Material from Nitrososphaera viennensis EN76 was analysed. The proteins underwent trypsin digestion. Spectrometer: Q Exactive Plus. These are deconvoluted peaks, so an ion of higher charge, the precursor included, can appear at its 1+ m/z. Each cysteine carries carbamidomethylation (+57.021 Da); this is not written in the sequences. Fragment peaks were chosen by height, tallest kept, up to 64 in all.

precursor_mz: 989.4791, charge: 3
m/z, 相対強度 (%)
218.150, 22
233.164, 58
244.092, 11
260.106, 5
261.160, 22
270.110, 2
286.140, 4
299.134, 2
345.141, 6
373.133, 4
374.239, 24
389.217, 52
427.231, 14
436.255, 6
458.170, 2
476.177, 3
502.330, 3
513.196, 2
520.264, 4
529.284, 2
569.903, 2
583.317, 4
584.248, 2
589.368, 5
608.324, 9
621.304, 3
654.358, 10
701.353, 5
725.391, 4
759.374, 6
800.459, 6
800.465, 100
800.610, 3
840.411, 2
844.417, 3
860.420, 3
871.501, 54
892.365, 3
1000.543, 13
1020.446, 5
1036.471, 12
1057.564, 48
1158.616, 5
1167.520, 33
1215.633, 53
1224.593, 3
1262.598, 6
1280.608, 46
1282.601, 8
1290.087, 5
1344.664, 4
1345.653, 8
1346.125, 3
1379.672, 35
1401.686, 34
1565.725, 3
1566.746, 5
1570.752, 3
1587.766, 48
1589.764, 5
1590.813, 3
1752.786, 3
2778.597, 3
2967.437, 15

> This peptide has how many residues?
It contains 29 residues.

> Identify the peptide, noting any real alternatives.
FIQMTDKGDMLVGEGEGTGEAPNSKGVAK - 99%

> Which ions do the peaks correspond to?
y_8 = 800.465, a_2 = 233.164, y_9 = 871.501, y_13 = 1215.633, b_3 = 389.217, y_11 = 1057.564, y_17 = 1587.766, b_11 = 1280.608, b_12 = 1379.672, y_15 = 1401.686, b_10 = 1167.520, y_4 = 374.239, b_2 = 261.160, y_2 = 218.150, int. PNSK = 427.231, y_10 = 1000.543, b_9 = 1036.471, int. GEG = 244.092, y_13^2 = 608.324, int. GEGT = 345.141, b_11-H2O = 1262.598, y_9^2 = 436.255, y_6 = 589.368, int. QM = 260.106, y_15^2 = 701.353, y_12 = 1158.616, int. VGE = 286.140, y_14 = 1344.664, int. GEGE = 373.133, int. PNSKGV = 583.317, b_4 = 520.264, b_14 = 1565.725, y_5 = 502.330, y_17-NH3 = 1570.752, b_5 = 621.304, int. PNS = 299.134, y_11^2 = 529.284

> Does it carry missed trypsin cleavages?
2, after K7 and K25.

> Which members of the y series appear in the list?
y2, y4, y5, y6, y8, y9, y10, y11, y12, y13, y14, y15 and y17.